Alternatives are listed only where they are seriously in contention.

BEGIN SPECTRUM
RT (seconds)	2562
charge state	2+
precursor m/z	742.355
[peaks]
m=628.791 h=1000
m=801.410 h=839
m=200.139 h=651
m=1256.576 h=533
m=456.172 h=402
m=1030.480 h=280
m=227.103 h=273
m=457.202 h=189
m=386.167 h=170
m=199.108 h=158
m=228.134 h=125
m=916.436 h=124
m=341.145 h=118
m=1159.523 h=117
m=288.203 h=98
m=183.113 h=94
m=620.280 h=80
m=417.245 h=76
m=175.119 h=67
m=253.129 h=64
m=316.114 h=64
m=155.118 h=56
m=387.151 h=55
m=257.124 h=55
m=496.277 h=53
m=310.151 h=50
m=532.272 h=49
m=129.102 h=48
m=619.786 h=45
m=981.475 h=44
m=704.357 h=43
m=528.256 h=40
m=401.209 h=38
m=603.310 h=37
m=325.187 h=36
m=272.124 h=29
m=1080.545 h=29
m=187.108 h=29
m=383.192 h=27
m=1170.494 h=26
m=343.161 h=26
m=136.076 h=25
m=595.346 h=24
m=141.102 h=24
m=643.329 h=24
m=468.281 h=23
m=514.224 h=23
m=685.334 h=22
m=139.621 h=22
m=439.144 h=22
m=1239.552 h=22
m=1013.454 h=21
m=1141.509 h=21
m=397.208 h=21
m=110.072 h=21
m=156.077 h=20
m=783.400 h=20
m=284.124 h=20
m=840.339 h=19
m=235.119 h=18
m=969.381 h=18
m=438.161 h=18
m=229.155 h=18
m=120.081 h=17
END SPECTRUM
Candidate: NLPENDPTADELR
Reliability: 0.99
Mods: none | Monoisotopic mass: 1482.6951 Da | Intensity explained: 79% | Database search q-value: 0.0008 | Protein match: Nuclear anchorage protein 1 (anc-1, Q9N4M4) | Precursor neutral mass: 1482.695 Da | Cleavage: one end was not made by the enzyme | Order not fixed by the main ion series: none
Peaks accounted for:
y1: 175.119
y2: 288.203
y3: 417.245
y4: 532.272
y5: 603.310
y6: 704.357
y7: 801.410
y7 2+: 401.209
y8: 916.436
y9: 1030.480
y10: 1159.523
y11: 1256.576
y11 2+: 628.791
y12 2+: 685.334
b2: 228.134
b3: 325.187
y7-H2O: 783.400
y9-NH3: 1013.454
y10-H2O: 1141.509
y11-NH3: 1239.552
y11-H2O 2+: 619.786
y11-NH3 2+: 620.280
a2: 200.139
internal PT: 199.108
internal PE: 227.103
internal ADE: 316.114
internal PEN: 341.145
internal PEND: 456.172

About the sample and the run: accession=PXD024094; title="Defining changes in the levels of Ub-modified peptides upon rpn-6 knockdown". Taxonomy: Caenorhabditis elegans. The sample: material: whole worms; genotype: wild type; time: day 5 of adulthood; extract: diGly (K-ε-GG) peptide enrichment; treatment: vector RNAi (control). Digestion protease: trypsin. Data were collected with HCD fragmentation on Q Exactive HF.